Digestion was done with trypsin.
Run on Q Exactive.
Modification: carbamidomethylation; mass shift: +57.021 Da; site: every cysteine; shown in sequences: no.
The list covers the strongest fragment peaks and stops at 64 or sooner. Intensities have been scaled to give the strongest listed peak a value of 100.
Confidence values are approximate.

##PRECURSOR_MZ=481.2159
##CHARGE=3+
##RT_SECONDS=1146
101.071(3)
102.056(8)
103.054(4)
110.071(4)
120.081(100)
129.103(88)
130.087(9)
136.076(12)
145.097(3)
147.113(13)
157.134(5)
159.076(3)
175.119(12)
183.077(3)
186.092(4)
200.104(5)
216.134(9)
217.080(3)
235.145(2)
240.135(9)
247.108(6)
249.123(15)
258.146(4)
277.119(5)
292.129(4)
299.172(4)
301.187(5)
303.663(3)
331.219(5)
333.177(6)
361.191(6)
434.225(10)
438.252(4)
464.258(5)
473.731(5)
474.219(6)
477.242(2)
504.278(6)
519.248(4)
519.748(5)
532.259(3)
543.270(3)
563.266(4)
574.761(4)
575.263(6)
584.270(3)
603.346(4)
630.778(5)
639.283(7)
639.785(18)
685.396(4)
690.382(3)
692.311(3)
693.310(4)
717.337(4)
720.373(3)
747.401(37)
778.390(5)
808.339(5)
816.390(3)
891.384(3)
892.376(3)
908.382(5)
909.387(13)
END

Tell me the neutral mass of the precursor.
1440.626 Da, calculated as (m/z − 1.00728) × 3.

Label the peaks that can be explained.
147.113 is y1; 333.177 is y3; 434.225 is y4; 563.266 is y5; 692.311 is y6; 908.382 is y8; 277.119 is b2; 129.103 is y1-H2O; 130.087 is y1-NH3; 258.146 is y2-H2O; 249.123 is a2; 474.219 is int(EKTD); 102.056 is imm E; 120.081 is imm F

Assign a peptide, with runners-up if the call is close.
FEEKTDEETGEK
Confidence: almost certain, 99%
Likely interfering peptide: SKGSVTLDR, 2+, precursor 481.77. Ions: 175.119 is y1; 216.134 is b2; 504.278 is y4; 603.346 is y5; 690.382 is y6; 747.401 is y7